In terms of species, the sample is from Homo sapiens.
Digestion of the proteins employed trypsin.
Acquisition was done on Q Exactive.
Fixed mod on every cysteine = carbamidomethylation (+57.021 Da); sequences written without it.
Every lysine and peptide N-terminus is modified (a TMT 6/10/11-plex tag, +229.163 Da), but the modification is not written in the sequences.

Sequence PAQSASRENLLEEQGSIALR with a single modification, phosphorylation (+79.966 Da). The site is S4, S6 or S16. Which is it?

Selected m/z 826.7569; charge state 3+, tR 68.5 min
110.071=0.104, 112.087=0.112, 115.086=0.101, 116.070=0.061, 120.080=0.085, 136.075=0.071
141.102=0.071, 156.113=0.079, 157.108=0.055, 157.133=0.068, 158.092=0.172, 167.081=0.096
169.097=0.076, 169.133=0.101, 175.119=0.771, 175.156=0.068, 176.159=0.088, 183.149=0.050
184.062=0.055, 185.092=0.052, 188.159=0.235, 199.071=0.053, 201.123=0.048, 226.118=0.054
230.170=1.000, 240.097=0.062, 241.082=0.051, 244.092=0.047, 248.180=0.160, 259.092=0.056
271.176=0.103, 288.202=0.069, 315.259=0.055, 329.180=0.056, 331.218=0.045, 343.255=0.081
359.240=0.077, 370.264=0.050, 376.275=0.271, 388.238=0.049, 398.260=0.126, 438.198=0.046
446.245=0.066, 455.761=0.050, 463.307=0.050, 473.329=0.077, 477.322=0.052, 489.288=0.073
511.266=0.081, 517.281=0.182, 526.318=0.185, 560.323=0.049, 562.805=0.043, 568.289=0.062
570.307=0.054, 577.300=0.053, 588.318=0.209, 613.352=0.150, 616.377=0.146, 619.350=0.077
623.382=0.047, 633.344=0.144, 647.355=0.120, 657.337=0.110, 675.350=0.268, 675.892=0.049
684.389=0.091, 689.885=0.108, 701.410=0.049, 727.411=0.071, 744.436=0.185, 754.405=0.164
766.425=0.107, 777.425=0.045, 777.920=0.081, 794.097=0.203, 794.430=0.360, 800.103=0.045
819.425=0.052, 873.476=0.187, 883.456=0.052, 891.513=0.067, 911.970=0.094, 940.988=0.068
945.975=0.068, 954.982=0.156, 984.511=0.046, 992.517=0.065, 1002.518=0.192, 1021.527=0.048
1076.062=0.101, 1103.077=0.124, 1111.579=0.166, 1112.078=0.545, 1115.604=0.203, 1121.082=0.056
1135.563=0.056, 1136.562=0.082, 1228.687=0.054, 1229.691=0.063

The site is S6, and the peptide is written PAQSAS[Phospho]RENLLEEQGSIALR. There is a fit between b4 at 613.352 and b5 at 684.389 and S6, and none between b4 at 613.352 and b5 at 684.389 and S4. y8 at 873.476, y9 at 1002.518 and y10 at 1115.604 can be matched with the modification on S6, but not with it on S16.

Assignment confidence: very high
Identified fragments:
112.09  Imm-R-NH3
157.11  y1-H2O
158.09  y1-NH3
175.12  y1
230.17  tag ion
271.18  y2-NH3
288.20  y2
329.18  int(GSIA)
359.24  y3
370.26  a2
398.26  b2
526.32  b3
613.35  b4
616.38  y6
633.34  b10-H3PO4 2+
684.39  b5
689.89  b11-H3PO4 2+
727.41  y7-NH3
744.44  y7
754.41  b12-H3PO4 2+
794.10  parent-H3PO4 3+
794.43  parent-H3PO4 3+ isotope
873.48  y8
954.98  b16-H3PO4 2+
984.51  y9-H2O
1002.52  y9
1115.60  y10
1228.69  y11
1229.69  y11 isotope